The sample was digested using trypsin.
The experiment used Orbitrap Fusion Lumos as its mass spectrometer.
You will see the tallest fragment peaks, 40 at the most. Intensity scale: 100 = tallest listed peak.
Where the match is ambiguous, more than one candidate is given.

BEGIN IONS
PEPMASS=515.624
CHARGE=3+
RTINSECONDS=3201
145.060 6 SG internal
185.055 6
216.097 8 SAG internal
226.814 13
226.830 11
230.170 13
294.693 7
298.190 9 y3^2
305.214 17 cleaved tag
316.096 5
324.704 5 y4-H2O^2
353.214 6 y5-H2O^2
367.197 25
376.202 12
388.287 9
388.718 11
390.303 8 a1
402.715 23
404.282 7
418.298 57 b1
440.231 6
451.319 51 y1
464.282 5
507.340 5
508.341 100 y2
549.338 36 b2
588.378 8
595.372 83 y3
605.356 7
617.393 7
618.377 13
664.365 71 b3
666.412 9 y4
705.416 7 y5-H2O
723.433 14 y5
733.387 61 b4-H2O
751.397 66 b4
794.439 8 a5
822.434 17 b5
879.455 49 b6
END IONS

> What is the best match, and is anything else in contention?
1) [+304.2071]-LMDSAGASGK[+304.2071], 0.99

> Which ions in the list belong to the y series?
y1, y2, y3, y4 and y5.

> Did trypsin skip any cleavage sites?
No, none.

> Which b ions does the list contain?
b1, b2, b3, b4, b5 and b6.

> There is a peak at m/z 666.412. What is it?
At m/z 666.412: y4, corresponding to the last 4 residues (ASGK), charge 1+.